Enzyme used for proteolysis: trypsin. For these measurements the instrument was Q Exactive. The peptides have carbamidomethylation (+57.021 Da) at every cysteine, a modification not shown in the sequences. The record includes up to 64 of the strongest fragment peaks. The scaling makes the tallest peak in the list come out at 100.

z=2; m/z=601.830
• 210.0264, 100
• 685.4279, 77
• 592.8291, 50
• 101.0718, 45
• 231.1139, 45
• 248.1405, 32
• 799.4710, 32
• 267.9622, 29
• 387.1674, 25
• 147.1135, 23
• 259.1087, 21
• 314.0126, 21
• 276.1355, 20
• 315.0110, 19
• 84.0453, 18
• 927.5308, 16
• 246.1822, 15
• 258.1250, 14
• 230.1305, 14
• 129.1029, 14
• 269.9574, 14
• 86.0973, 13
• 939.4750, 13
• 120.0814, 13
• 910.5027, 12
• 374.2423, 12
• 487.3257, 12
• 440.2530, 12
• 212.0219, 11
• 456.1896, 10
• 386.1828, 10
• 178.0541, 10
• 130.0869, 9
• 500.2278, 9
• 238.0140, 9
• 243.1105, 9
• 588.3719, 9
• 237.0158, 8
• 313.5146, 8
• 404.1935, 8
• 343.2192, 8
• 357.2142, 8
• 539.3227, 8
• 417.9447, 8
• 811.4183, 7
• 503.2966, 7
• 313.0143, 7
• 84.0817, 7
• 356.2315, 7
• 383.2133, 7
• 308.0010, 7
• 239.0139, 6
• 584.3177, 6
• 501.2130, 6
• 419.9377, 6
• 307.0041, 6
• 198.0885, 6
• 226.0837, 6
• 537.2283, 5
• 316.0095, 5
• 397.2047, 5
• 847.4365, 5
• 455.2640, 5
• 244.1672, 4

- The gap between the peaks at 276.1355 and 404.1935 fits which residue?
  The gap equals 128.0580 and corresponds to glutamine (Q), which has a residue mass of 128.0586.

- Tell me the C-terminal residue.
  Lysine (K).

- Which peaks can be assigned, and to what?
    147.1135 y1
  246.1822 y2
  374.2423 y3
  487.3257 y4
  588.3719 y5
  685.4279 y6
  343.2192 y6 2+
  799.4710 y7
  927.5308 y8
  276.1355 b2
  404.1935 b3
  129.1029 y1-H2O
  130.0869 y1-NH3
  356.2315 y3-H2O
  357.2142 y3-NH3
  910.5027 y8-NH3
  455.2640 y8-H2O 2+
  258.1250 b2-H2O
  259.1087 b2-NH3
  386.1828 b3-H2O
  387.1674 b3-NH3
  500.2278 b4-H2O
  501.2130 b4-NH3
  811.4183 b7-H2O
  939.4750 b8-H2O
  101.0718 a1
  248.1405 a2
  592.8291 parent-H2O 2+
  243.1105 int(QN)
  440.2530 int(PTLQ)
  539.3227 int(PTLQV)
  84.0453 immonium Q-NH3
  84.0817 immonium K-NH3
  86.0973 immonium L/I
  120.0814 immonium F

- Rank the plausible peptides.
  QFQNPTLQVK (confident)

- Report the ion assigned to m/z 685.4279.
  m/z: 685.4279 | Ion: y6 | Description: the last 6 residues (PTLQVK), charge 1+